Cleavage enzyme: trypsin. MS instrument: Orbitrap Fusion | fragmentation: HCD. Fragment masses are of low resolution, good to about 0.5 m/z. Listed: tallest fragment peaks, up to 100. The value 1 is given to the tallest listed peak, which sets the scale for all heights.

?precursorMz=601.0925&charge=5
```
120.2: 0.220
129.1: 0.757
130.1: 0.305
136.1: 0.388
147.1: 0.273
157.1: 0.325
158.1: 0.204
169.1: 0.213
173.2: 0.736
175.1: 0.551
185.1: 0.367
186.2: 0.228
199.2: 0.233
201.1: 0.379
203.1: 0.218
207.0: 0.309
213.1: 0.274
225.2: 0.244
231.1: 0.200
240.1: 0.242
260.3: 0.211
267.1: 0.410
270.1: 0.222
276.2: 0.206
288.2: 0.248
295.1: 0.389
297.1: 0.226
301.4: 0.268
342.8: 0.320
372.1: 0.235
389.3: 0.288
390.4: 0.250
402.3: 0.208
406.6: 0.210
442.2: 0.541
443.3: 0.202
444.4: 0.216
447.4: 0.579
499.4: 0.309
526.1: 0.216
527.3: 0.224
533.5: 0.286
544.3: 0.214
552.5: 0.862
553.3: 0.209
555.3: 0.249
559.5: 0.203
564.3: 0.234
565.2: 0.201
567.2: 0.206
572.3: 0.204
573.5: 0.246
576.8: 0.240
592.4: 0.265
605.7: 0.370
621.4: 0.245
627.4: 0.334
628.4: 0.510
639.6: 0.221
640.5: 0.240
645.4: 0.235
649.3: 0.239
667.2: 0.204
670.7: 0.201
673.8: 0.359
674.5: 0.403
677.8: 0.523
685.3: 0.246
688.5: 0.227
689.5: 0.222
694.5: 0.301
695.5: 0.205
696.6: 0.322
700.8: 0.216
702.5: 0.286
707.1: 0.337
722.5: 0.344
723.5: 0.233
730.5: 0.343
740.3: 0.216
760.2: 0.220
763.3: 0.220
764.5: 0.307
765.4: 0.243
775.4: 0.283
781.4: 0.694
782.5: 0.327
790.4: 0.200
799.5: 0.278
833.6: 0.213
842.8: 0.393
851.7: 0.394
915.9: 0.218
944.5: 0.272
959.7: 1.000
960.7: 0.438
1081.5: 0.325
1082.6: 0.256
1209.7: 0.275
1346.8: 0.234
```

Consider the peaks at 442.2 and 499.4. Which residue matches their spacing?
A residue mass of 57.0, that of glycine (G), matches the observed gap of 57.2.

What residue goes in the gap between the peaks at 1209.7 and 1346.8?
The gap comes to 137.1. The residue that fits is histidine (H), residue mass 137.1.

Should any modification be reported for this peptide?
Yes, it bears oxidation on M1.

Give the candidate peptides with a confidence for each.
M(ox)FFGEGQASLSFSHLHKDDEGLYTLR, 0.99

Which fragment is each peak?
120.2: immonium F
136.1: immonium Y
157.1: y1-H2O
175.1: y1
267.1: a2
288.2: y2
295.1: b2
389.3: y3
442.2: b3
443.3: b3 M+1
499.4: b4
552.5: y4
628.4: b5
677.8: y17³⁺
685.3: b6
694.5: b13-H2O²⁺
707.1: y18³⁺
722.5: y6
730.5: y19³⁺ or y12²⁺
833.6: y7-H2O or y14-H2O²⁺
842.8: y14²⁺
851.7: y7
915.9: y15²⁺
959.7: y16²⁺
1081.5: y9
1082.6: y9 M+1
1209.7: y10
1346.8: y11

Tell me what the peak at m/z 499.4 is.
m/z: 499.4 | Ion: b4 | Description: the first 4 residues (MFFG), charge 1+